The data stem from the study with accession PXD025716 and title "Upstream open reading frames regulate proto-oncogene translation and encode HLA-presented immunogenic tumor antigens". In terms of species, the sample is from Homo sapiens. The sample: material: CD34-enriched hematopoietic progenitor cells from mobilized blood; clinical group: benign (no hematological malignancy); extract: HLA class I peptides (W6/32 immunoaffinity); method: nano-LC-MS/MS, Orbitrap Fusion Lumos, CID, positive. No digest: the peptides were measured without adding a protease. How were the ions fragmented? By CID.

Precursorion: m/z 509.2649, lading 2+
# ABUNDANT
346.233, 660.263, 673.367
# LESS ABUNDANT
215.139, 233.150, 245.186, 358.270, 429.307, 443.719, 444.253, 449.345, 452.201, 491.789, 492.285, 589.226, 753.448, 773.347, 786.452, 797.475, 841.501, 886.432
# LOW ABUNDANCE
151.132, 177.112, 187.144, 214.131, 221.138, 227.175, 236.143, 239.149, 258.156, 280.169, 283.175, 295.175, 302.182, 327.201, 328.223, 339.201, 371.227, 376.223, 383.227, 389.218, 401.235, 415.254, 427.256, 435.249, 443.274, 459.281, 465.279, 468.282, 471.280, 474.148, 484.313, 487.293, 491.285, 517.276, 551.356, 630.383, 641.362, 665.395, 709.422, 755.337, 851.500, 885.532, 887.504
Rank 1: SWEDAAILL [75%]; or GAAMEEALIL [15%]
Precursor neutral mass: 1016.515 Da
Fragment matches (best match):
227.175	y2-H2O
245.186	y2
358.270	y3
429.307	y4
589.226	b5
660.263	b6
755.337	b7-H2O
773.347	b7
886.432	b8